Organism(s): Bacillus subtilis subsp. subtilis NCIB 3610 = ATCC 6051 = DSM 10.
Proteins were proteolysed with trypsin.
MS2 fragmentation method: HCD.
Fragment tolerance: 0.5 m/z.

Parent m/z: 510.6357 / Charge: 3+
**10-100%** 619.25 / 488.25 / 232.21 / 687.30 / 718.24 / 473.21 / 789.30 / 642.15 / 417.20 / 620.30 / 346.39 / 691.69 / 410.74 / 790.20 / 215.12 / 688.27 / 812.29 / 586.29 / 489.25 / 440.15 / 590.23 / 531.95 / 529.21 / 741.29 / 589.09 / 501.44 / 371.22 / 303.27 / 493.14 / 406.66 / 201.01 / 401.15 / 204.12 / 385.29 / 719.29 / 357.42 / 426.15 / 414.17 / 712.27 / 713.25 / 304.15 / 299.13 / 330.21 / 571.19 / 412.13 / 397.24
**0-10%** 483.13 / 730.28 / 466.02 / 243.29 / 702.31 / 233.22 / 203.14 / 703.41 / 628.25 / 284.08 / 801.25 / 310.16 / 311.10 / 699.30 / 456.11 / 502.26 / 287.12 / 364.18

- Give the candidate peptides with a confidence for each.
  1. VSNLSQTITIGLVGK	0.99

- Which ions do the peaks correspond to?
  * 687.30 = y7
* 473.21 = y5
* 688.27 = y7 isotope
* 586.29 = y6
* 529.21 = b10²⁺
* 303.27 = y3
* 204.12 = y2
* 414.17 = b4
* 730.28 = b7
* 284.08 = b3-NH3

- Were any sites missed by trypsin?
  None.

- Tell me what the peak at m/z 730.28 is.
  The ion observed at m/z 730.28 is b7. It represents the first 7 residues (VSNLSQT), charge 1+.